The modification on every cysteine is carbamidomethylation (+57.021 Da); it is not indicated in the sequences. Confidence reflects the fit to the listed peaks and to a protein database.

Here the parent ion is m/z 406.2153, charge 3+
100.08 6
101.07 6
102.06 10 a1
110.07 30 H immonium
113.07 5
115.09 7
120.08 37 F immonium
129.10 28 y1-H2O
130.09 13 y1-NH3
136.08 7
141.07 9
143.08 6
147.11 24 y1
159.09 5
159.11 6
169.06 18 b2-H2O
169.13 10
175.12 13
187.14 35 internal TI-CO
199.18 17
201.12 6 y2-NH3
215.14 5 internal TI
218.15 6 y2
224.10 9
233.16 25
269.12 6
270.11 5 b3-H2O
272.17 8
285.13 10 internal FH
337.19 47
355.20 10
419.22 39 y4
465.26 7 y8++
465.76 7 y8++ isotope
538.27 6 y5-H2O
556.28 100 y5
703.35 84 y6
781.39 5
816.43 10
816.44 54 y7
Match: EGTILFHSNAK
Probability: 0.99
Next best: none
Mods: none
Molecular formula: C54H85N15O17
Monoisotopic mass: 1215.6248 Da
Cleavages seen: 7 of 10
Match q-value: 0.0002
Order not fixed by the main ion series: E1-T3, S8-N9

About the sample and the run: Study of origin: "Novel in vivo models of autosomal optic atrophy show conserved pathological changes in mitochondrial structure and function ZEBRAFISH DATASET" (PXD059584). Sample: Danio rerio. Experimental condition: material: larval heads. The peptides result from digestion with trypsin. Instrument of acquisition: Q Exactive. Note that fragments of known charge are reported as if singly charged.